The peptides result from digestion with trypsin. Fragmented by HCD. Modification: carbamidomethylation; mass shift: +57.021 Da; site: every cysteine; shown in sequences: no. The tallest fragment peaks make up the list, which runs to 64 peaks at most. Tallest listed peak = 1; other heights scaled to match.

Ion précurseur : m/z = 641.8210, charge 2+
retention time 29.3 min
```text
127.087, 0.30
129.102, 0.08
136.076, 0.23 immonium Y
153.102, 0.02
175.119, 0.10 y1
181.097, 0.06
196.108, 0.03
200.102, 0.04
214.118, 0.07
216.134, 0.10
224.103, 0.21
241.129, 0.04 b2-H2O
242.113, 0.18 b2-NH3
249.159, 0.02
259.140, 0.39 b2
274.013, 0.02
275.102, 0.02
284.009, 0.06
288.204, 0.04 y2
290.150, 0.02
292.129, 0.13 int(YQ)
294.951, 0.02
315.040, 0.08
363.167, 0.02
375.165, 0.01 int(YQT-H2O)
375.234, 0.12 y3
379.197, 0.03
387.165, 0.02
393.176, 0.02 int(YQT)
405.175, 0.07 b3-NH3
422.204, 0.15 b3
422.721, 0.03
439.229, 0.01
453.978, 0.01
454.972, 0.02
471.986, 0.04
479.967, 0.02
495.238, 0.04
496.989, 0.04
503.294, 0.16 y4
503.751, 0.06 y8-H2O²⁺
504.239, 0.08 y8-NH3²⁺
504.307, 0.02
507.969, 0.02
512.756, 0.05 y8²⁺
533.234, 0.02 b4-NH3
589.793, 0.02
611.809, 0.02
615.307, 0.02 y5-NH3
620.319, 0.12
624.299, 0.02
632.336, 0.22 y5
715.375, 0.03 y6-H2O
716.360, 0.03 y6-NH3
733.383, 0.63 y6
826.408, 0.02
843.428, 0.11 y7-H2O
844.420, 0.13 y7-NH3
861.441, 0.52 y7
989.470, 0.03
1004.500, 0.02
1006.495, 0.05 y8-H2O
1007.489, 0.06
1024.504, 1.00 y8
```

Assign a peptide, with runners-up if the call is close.
[Carbamyl]-SKYQTEQSLR - high, 95%